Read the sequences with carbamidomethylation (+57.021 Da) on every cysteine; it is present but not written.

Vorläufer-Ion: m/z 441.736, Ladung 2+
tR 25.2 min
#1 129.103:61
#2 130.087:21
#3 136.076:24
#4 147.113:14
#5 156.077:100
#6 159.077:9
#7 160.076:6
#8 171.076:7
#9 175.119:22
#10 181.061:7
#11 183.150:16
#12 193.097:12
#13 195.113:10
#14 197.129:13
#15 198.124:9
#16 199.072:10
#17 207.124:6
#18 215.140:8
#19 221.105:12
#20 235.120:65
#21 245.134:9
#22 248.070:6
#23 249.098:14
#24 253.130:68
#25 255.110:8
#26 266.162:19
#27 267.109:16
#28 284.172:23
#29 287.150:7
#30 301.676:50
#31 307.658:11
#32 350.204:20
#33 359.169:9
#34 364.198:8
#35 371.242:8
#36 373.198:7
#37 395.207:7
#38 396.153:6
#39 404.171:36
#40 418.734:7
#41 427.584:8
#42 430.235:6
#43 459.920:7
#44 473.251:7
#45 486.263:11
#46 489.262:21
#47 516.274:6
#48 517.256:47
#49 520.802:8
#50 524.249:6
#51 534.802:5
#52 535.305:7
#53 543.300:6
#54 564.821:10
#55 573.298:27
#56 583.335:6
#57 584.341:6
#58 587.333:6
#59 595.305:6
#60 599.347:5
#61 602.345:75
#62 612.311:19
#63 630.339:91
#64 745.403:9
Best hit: SCRLIPH
Estimated probability: 85%
Lower-ranked matches: SCRIIPH (prob. 10%)
Modifications: only the fixed ones | Intensity explained: 44% | Bond coverage: 5 of 6 | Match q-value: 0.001 | Order not fixed by the main ion series: S1-C2
Fragment annotation for the first candidate: 156.077 = y1, 235.120 = y2-H2O, 248.070 = b2, 253.130 = y2, 364.198 = b6(2+), 404.171 = b3, 489.262 = a4, 517.256 = b4, 602.345 = a5, 630.339 = b5

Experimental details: The sample was obtained from Homo sapiens. The sample: material: lens fiber cells; extract: urea-insoluble fraction; lens region: outer nucleus. The digestion used trypsin. Note that the data were acquired on Q Exactive with HCD fragmentation.